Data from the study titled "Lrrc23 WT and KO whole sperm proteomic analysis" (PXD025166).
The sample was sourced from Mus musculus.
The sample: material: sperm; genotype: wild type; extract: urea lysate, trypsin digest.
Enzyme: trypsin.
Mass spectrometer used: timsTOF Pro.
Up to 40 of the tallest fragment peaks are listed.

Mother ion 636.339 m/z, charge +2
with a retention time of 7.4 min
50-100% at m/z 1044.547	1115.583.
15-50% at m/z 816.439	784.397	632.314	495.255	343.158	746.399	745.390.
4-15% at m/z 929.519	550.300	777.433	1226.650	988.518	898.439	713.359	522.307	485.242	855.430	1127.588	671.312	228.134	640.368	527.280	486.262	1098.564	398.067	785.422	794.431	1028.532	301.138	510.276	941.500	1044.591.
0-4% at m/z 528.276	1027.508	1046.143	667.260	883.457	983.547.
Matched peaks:
m/z 228.134: b2
m/z 343.158: b3
m/z 495.255: y4
m/z 527.280: b5
m/z 632.314: y5
m/z 640.368: b6
m/z 745.390: y6
m/z 777.433: b7
m/z 816.439: y7
m/z 929.519: y8
m/z 1027.508: y9-17
m/z 1044.547: y9
m/z 1098.564: y10-17
m/z 1115.583: y10
What it could be:
* (cam)-VADIALHYANK (0.75)
* none of these (0.25)